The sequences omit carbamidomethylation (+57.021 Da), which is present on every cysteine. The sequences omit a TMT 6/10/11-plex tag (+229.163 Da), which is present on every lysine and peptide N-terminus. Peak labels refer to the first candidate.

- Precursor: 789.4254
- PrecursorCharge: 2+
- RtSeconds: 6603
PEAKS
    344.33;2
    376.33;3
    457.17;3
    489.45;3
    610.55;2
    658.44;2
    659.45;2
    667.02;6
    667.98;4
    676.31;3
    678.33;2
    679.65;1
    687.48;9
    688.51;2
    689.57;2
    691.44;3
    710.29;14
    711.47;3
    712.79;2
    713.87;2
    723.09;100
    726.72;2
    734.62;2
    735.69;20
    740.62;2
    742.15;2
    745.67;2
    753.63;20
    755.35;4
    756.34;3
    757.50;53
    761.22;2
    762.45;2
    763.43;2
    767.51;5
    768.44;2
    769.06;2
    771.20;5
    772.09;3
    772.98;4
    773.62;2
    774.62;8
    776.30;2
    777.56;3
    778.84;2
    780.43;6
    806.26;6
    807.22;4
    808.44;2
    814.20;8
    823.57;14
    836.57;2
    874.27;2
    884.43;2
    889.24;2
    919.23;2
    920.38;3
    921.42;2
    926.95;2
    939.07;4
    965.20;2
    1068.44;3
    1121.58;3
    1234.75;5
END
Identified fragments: 376.33 [y1] | 489.45 [y2] | 689.57 [y4] | 836.57 [y5] | 780.43 [precursor-H2O 2+]
Plausible peptides:
* YAMM(+15.99)FAELK - low, 45%
* YAM(+15.99)MFAELK - low, 40%
Protein match: E3 ubiquitin-protein ligase HUWE1 (HUWE1, Q7Z6Z7) | Protein positions: 1791-1799 | Protein's organism: Homo sapiens | Observed mass: 1576.836 Da

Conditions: This one is from Homo sapiens. Digestion was done with trypsin. Fragment spectra were generated by CID and measured on Orbitrap Fusion. Fragment m/z values are accurate only to about 0.5.